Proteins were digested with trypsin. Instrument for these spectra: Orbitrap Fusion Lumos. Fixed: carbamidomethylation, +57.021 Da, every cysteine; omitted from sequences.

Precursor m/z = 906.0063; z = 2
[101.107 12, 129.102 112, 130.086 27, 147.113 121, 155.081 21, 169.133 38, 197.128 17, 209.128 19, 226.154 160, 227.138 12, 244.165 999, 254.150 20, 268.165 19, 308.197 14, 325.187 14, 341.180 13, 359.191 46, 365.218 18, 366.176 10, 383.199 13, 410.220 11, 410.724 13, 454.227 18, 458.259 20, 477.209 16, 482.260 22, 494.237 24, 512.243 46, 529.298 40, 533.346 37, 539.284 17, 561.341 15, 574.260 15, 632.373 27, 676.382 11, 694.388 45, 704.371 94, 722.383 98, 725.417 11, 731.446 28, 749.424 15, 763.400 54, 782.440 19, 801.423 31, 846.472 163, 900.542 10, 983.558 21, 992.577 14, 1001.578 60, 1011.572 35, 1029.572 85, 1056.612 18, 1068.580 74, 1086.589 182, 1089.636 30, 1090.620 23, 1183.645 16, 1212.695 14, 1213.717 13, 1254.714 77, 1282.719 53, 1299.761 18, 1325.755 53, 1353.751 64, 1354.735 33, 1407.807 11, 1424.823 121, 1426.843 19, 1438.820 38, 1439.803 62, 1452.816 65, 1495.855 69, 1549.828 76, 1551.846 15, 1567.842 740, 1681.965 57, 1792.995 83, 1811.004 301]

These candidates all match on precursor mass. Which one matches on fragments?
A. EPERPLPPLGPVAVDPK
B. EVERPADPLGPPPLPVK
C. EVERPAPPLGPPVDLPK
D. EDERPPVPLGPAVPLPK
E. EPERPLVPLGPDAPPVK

The answer is A, EPERPLPPLGPVAVDPK. Tally of matched b and y ions: 20 for A, 2 for B, 4 for C, 4 for D and 6 for E.

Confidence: secure
Labelled peaks: imm. K (101.107); y1-H2O (129.102); y1-NH3 (130.086); y1 (147.113); int(GP) (155.081); int(PV-CO) (169.133); int(PV) (197.128); y2-H2O (226.154); y2-NH3 (227.138); y2 (244.165); int(GPV) (254.150); int(PLG) (268.165); int(PLP) (308.197); int(GPVA) (325.187); y3-H2O (341.180); y3 (359.191); int(PPLG) (365.218); y4 (458.259); int(PVAVD) (482.260); b4-H2O (494.237); b4 (512.243); y5 (529.298); int(PPLGPV) (561.341); a6 (694.388); b6-H2O (704.371); b6 (722.383); y7 (725.417); y8 (782.440); b7-H2O (801.423); y10 (992.577); a9 (1001.578); b9-H2O (1011.572); b9 (1029.572); b10-H2O (1068.580); b10 (1086.589); y11 (1089.636); b11 (1183.645); a12 (1254.714); b12 (1282.719); y13 (1299.761); a13 (1325.755); b13 (1353.751); a14 (1424.823); b14 (1452.816); b15-H2O (1549.828); b15 (1567.842); y16 (1681.965); precursor (1811.004)